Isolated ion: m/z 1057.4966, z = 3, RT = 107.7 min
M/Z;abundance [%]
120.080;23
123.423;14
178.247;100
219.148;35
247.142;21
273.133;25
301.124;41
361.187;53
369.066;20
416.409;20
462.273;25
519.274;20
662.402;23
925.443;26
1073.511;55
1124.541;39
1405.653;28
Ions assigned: 1405.653: y13 | 925.443: y17++ | 1124.541: y21++ | 247.142: b2 +FV | 361.187: b3 +N | 219.148: a2 | 120.080: imm. F
Likeliest peptide: FVNWFNDTPEAPFSLHN(+0.98)FVSAGTELSDK
Confidence: about even
Measured neutral mass: 3169.468 Da

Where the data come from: Conditions of this sample: organism: Saccharomyces cerevisiae. Peptides were produced with trypsin as the protease. Frag. method: HCD.